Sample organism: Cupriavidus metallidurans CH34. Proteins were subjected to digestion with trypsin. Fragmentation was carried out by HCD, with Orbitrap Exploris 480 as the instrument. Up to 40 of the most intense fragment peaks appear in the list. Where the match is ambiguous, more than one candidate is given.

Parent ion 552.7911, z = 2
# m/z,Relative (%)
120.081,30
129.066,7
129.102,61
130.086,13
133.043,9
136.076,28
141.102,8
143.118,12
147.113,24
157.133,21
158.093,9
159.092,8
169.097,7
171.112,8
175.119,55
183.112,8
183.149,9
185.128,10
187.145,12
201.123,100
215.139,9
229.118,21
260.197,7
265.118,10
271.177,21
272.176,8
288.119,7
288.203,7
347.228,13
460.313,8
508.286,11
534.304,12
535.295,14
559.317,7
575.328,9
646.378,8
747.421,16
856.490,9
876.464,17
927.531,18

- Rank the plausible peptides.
  DLETADISIK
Confidence: 99%

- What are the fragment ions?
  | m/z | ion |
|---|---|
| 201.123 | a2 |
| 129.102 | y1-H2O |
| 147.113 | y1 |
| 229.118 | b2 |
| 876.464 | y8 |
| 747.421 | y7 |
| 130.086 | y1-NH3 |
| 347.228 | y3 |
| 460.313 | y4 |
| 646.378 | y6 |
| 260.197 | y2 |
| 288.119 | int TAD |

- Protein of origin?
  Type IV pilus assembly protein PilB (pilB, Q1LIP6), residues 405 to 414.

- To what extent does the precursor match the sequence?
  Using the theoretical m/z of 552.7928, one obtains an error of -3.1 ppm.

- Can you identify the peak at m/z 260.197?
  What appears at m/z 260.197 is y2, namely the last 2 residues (IK), charge 1+.